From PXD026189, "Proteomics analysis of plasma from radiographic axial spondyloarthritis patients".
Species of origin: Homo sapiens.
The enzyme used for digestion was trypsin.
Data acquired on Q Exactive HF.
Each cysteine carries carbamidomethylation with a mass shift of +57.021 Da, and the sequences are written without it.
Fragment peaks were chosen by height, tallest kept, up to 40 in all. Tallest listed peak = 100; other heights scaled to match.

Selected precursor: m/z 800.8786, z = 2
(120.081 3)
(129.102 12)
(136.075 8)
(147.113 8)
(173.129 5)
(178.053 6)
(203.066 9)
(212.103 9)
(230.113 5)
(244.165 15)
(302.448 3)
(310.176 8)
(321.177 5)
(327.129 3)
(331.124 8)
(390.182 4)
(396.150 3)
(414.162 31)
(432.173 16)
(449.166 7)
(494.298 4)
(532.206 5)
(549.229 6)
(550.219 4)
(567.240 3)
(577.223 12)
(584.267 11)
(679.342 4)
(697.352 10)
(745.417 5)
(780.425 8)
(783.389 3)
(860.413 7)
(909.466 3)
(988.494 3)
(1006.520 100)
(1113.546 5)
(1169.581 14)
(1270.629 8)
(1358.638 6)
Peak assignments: 147.113 -> y1 | 310.176 -> y2 | 494.298 -> y4 | 780.425 -> y7 | 909.466 -> y8 | 1006.520 -> y9 | 1169.581 -> y10 | 1270.629 -> y11 | 203.066 -> b2 | 331.124 -> b3 | 432.173 -> b4 | 129.102 -> y1-18 | 414.162 -> b4-18 | 577.223 -> b5-18 | 212.103 -> int QT-18 | 230.113 -> int QT | 584.267 -> int PEGTQA | 136.075 -> imm. Y
Candidates, best first:
1. SDQTYPEGTQAIYK (0.99)
Modifications: none; Molecular formula: C70H105N17O26; Calculated mass: 1599.7417 Da; Error: +0.6 ppm; Matched intensity: 71%; Protein: Complement factor H (CFH, P08603); Organism: Homo sapiens; Measured neutral mass: 1599.743 Da; Specificity: one end was not made by the enzyme